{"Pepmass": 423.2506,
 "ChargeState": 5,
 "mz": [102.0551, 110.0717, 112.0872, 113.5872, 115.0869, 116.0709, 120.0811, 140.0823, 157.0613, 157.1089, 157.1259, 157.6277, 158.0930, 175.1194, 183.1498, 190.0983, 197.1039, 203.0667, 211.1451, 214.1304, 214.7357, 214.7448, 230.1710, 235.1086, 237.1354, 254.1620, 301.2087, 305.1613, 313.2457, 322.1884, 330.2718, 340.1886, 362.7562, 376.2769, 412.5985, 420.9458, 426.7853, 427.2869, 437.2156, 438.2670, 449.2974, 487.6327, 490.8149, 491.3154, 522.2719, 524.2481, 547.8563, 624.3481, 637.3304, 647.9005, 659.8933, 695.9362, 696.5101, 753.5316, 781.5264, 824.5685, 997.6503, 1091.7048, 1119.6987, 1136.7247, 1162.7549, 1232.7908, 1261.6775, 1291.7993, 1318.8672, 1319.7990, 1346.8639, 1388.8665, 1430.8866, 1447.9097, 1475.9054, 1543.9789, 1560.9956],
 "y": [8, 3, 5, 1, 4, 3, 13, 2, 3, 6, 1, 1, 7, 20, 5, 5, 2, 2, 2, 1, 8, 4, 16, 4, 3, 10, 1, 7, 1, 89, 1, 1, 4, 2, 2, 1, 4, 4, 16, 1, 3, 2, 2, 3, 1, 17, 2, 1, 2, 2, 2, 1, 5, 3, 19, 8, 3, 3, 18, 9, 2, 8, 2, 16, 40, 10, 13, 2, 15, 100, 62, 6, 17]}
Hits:
1. RPIK[TMT6plex]GAAGRPLELSDFR (prob. 0.99)
PTMs: a TMT 6/10/11-plex tag on K4 | Calculated mass: 2111.2166 Da | Explained intensity: 75% | Bonds covered: 12 of 16 | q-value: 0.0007 | Protein: Lamina-associated polypeptide 2, isoforms beta/gamma (TMPO, P42167) | Location: 365-381
Peak assignments: imm(E) (102.0551) | imm(R-NH3) (112.0872) | imm(F) (120.0811) | y1-H2O (157.1089) | y1-NH3 (158.0930) | y1 (175.1194) | internal PI-CO (183.1498) | internal SD (203.0667) | internal PI (211.1451) | internal GR (214.1304) | intact tag (230.1710) | b2-NH3 (237.1354) | b2 (254.1620) | y2-NH3 (305.1613) | y2 (322.1884) | internal PLE (340.1886) | b4^2 (362.7562) | b6^2 (426.7853) | b6^2 isotope (427.2869) | y3 (437.2156) | b8^2 (490.8149) | y4 (524.2481) | y5 (637.3304) | a5 (753.5316) | b5 (781.5264) | b9-NH3 (1119.6987) | b9 (1136.7247) | a11 (1318.8672) | b11 (1346.8639) | a12 (1447.9097) | b12 (1475.9054)

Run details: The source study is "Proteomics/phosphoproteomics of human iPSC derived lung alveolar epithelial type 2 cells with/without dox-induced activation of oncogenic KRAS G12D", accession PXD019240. The origin of the sample is Homo sapiens. Experimental condition: strain: iPSC line with NKX2-1 GFP and SFTPC tdTomato reporters; material: iPSC-derived alveolar epithelial type 2 cells; genotype: doxycycline-inducible KRAS G12D in AAVS1; extract: whole proteome; tmt mix: doxycycline vs vehicle. Proteolytic enzyme: trypsin. Measurements were performed with Q Exactive HF-X as the instrument. Note that fragments of known charge are reported as if singly charged.